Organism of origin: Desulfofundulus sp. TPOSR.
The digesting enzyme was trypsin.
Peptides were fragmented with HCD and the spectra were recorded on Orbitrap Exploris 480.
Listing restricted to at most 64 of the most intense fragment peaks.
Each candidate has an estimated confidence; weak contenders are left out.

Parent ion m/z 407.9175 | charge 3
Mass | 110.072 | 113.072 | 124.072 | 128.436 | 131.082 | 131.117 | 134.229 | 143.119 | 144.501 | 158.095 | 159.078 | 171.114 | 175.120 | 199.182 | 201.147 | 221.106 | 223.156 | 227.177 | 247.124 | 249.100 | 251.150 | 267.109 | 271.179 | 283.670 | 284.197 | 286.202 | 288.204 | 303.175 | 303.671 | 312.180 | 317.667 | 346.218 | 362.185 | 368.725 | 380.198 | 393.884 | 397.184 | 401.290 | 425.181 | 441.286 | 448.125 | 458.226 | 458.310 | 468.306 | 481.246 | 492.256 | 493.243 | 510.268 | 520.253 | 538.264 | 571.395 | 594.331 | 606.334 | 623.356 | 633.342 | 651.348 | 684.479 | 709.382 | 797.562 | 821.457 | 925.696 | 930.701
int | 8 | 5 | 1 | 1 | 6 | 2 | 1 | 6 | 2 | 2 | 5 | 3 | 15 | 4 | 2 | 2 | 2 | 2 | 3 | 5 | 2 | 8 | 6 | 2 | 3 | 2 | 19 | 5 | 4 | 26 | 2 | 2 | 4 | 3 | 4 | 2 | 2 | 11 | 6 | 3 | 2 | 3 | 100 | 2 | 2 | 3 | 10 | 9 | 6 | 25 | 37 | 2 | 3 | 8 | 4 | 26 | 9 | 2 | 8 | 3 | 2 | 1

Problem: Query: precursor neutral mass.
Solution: The m/z less the proton mass (1.00728), all multiplied by 3, is 1220.731 Da.

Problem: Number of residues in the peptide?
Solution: The peptide has 11 residues.

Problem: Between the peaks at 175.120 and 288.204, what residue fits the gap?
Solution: Gap 113.084: leucine or isoleucine (L/I), residue mass 113.084.

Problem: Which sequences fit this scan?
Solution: GTEHLLLGLIR (99%)

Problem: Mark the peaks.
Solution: y4 at 458.310 | y5 at 571.395 | b6 at 651.348 | b5 at 538.264 | y2 at 288.204 | y1 at 175.120 | y3 at 401.290 | y6 at 684.479 | a5 at 510.268 | a6 at 623.356 | EH internal at 267.109 | y7 at 797.562 | immonium H at 110.072 | LG-CO internal at 143.119 | b4 at 425.181 | b5-H2O at 520.253 | y2-NH3 at 271.179 | a2 at 131.082 | EH-H2O internal at 249.100 | b2 at 159.078 | b6-H2O at 633.342 | LL-CO internal at 199.182 | y4-NH3 at 441.286 | LG internal at 171.114 | b8 at 821.457 | LLG internal at 284.197 | HL internal at 251.150 | a4 at 397.184 | HL-CO internal at 223.156 | TEHL internal at 481.246 | y5++ at 286.202 | y3++ at 201.147 | LL internal at 227.177 | y1-NH3 at 158.095

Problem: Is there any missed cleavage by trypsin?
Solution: No missed cleavages.

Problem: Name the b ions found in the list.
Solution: b2, b4, b5, b6 and b8.

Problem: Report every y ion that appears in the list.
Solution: y1, y2, y3, y4, y5, y6 and y7.

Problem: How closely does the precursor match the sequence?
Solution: With a calculated m/z of 407.9153, the error comes to +5.4 ppm.